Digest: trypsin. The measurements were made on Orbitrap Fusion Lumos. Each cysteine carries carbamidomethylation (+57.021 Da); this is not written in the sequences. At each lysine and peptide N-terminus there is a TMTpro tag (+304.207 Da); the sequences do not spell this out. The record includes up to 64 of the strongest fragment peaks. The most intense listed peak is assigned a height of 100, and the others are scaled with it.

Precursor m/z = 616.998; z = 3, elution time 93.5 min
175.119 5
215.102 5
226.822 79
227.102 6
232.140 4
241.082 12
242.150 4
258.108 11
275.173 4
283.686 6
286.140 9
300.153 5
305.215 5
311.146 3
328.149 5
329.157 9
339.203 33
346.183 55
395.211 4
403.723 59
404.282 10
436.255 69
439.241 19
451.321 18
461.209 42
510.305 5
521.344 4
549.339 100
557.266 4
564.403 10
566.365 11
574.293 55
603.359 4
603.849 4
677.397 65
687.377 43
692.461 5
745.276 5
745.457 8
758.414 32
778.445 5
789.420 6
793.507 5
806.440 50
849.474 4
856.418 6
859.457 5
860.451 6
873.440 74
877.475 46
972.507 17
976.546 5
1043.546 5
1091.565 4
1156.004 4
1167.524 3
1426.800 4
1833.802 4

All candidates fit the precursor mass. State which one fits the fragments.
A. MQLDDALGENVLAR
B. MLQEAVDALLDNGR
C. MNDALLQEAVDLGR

B (MLQEAVDALLDNGR). The matched b and y ions number 5 for A, 17 for B and 3 for C.

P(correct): 99%
Annotation: b2 549.34 | y8 873.44 | b1 436.26 | b3 677.40 | y5 574.29 | y3 346.18 | b4 806.44 | b5 877.48 | y6 687.38 | y4 461.21 | y7 758.41 | y9 972.51 | QE internal 258.11 | y3-NH3 329.16 | AVD internal 286.14 | b5-NH3 860.45 | y8-NH3 856.42 | b4-NH3 789.42 | y1 175.12 | whole tag 305.22 | a4 778.45 | y10 1043.55 | VD internal 215.10 | b6 976.55 | EAV internal 300.15 | b5-H2O 859.46 | b7 1091.57 | y5-NH3 557.27 | LQ internal 242.15 | a2 521.34 | y2 232.14